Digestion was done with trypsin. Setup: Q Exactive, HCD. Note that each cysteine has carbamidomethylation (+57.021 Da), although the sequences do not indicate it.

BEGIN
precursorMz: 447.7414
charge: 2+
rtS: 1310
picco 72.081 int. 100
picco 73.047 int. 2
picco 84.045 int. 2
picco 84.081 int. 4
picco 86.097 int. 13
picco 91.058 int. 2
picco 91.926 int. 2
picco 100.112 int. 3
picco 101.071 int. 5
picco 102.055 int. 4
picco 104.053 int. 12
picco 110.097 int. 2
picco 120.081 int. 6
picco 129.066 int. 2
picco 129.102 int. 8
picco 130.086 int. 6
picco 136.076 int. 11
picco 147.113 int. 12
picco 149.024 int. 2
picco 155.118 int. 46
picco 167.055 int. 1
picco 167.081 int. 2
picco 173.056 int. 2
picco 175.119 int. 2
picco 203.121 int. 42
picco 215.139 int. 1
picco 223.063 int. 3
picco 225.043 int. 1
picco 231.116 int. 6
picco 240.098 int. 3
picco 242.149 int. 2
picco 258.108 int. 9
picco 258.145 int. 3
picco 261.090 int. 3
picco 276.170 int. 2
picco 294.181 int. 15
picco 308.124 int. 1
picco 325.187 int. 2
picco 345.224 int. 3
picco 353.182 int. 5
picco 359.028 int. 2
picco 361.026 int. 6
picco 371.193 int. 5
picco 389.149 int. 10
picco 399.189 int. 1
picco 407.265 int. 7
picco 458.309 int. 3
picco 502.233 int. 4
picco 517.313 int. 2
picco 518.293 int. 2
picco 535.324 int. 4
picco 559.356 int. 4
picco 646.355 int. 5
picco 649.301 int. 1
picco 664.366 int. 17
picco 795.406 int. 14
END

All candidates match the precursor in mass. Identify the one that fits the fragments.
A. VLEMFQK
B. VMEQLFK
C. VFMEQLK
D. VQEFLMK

Pick B, VMEQLFK. Ion types: b and y; matched: 2 for A, 7 for B, 2 for C and 2 for D.

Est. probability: 99%
Peak assignments: 72.081: immonium V | 84.045: immonium E-H2O | 84.081: immonium K-NH3 | 86.097: immonium L/I | 101.071: immonium Q | 102.055: immonium E | 104.053: immonium M | 120.081: immonium F | 129.102: y1-H2O+ | 130.086: y1-NH3+ | 147.113: y1+ | 203.121: a2+ | 231.116: b2+ | 240.098: int. EQ-H2O | 242.149: int. QL | 258.108: int. EQ | 261.090: int. ME | 276.170: y2-H2O+ | 294.181: y2+ | 353.182: int. EQL-H2O | 371.193: int. EQL | 389.149: int. MEQ | 407.265: y3+ | 502.233: int. MEQL | 517.313: y4-H2O+ | 518.293: y4-NH3+ | 535.324: y4+ | 646.355: y5-H2O+ | 664.366: y5+ | 795.406: y6+